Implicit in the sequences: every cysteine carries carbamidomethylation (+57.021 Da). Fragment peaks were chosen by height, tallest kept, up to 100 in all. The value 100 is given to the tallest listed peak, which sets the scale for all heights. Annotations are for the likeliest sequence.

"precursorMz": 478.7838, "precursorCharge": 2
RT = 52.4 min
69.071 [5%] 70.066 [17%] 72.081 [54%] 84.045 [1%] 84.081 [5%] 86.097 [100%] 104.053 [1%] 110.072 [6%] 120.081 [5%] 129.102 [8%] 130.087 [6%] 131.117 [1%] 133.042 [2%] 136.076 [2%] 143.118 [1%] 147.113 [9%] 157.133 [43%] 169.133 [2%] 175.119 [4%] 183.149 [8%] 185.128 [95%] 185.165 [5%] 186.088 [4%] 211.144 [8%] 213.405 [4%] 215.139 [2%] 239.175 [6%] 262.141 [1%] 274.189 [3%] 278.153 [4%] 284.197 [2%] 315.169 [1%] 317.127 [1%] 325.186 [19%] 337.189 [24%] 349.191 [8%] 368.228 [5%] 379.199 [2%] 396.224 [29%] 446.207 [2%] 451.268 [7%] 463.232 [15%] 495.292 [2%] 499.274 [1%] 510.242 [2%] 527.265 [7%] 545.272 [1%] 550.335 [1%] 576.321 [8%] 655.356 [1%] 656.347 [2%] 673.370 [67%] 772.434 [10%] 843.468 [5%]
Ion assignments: {"y1": 147.113, "y2": 278.153, "y3": 349.191, "y4": 463.232, "y5": 576.321, "y6": 673.370, "y6(2+)": 337.189, "y7": 772.434, "y8": 843.468, "b2": 185.128, "b3": 284.197, "y1-H2O": 129.102, "y1-NH3": 130.087, "y4-NH3": 446.207, "y6-NH3": 656.347, "a2": 157.133, "internal PL-CO": 183.149, "internal NA": 186.088, "internal PL": 211.144, "internal NAM": 317.127, "internal PLN": 325.186, "internal PLNA": 396.224, "internal PLNAM": 527.265, "imm P": 70.066, "imm V": 72.081, "imm K-NH3": 84.081, "imm L/I": 86.097, "imm M": 104.053}
Proposed peptide: IAVPLNAMK
Reliability: 0.99
Other contenders: n/a
Modifications: none
Precursor error: +0.6 ppm
Share of listed intensity explained: 88%
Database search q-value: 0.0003
Protein: Uncharacterized protein (DPMN_149689, A0A9D4FD58)
Location: 293-301
Neutral mass: 955.553 Da
Residues whose order the peaks leave open: none

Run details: The origin of the sample is Dreissena polymorpha. Proteolysis was carried out with trypsin. Spectrometer: Q Exactive HF.